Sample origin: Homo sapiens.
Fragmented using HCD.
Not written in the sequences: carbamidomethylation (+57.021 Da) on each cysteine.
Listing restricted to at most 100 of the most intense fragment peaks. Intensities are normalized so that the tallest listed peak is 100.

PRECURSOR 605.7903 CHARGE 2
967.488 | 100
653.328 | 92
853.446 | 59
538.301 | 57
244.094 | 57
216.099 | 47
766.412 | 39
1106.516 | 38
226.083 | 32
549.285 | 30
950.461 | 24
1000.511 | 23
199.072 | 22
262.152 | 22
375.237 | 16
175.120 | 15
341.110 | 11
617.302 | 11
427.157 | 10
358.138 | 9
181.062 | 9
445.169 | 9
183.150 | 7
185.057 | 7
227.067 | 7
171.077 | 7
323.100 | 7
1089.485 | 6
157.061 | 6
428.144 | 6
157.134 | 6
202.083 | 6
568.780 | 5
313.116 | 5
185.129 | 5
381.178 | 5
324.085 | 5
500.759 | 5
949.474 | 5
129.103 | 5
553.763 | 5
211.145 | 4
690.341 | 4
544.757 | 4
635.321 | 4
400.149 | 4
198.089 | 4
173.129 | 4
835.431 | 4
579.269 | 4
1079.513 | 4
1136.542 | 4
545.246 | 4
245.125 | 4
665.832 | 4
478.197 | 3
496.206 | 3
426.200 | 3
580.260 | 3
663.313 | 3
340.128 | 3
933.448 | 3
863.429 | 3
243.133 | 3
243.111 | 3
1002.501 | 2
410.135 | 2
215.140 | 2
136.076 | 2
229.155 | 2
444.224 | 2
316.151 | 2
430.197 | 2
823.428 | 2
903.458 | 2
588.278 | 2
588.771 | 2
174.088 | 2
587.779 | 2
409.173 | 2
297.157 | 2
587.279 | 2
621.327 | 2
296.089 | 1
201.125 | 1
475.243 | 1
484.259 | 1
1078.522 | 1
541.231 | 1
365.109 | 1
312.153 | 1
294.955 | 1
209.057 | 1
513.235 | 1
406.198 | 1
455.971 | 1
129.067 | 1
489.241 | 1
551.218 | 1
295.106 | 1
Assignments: 175.120 (y1+); 262.152 (y2+); 375.237 (y3+); 538.301 (y4+); 653.328 (y5+); 766.412 (y6+); 853.446 (y7+); 967.488 (y8+); 244.094 (b2+); 358.138 (b3+); 445.169 (b4+); 245.125 (y2-NH3+); 635.321 (y5-H2O+); 835.431 (y7-H2O+); 949.474 (y8-H2O+); 950.461 (y8-NH3+); 475.243 (y8-H2O++); 1078.522 (y9-H2O+); 1079.513 (y9-NH3+); 226.083 (b2-H2O+); 227.067 (b2-NH3+); 340.128 (b3-H2O+); 341.110 (b3-NH3+); 427.157 (b4-H2O+); 428.144 (b4-NH3+); 541.231 (b5-NH3+); 216.099 (a2+); 173.129 (internal-SI-CO); 174.088 (internal-NS-CO); 201.125 (internal-SI); 202.083 (internal-NS); 316.151 (internal-SID); 430.197 (internal-NSID); 136.076 (immonium Y)
Peptide call: NENSIDYISR 0.99
Mods: none
Monoisotopic mass: 1209.5626 Da
Organism: Homo sapiens
Observed mass: 1209.566 Da
Residues the ladder does not order: N1-E2